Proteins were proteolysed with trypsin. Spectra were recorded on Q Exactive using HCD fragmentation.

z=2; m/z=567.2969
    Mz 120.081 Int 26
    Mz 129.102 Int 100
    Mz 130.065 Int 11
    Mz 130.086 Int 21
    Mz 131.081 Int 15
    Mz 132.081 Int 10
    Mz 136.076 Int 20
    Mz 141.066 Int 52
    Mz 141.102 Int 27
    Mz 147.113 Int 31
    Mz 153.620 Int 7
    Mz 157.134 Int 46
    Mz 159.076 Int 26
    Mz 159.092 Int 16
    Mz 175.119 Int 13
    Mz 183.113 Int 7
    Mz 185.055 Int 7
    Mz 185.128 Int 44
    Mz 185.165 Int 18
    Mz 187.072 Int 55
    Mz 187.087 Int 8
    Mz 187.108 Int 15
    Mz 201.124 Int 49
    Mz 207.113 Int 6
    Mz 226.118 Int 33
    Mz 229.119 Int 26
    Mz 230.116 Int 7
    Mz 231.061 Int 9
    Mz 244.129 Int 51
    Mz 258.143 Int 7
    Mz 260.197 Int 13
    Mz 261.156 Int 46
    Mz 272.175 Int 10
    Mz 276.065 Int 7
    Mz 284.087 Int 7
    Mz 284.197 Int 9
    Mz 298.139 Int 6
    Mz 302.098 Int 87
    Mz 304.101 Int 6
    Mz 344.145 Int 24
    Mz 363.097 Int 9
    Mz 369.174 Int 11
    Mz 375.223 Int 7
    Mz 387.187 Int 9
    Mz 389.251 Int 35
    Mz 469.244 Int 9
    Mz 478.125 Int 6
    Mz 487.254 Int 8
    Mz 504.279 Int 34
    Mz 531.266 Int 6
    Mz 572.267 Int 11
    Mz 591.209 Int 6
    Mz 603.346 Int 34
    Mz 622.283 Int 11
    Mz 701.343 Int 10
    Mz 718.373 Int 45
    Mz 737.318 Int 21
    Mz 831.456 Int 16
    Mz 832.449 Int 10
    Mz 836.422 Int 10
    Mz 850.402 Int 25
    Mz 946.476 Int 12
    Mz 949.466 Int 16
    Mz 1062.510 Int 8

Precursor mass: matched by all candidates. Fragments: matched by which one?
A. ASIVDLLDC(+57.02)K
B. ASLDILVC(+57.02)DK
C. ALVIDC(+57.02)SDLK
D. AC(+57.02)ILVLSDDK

Option C: ALVIDC(+57.02)SDLK.

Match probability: 0.99
Peak assignments: {"129.102": "y1-18", "130.086": "y1-17", "147.113": "y1", "157.134": "a2", "185.128": "b2", "260.197": "y2", "284.197": "b3", "375.223": "y3", "622.283": "y5", "737.318": "y6", "850.402": "y7", "949.466": "y8"}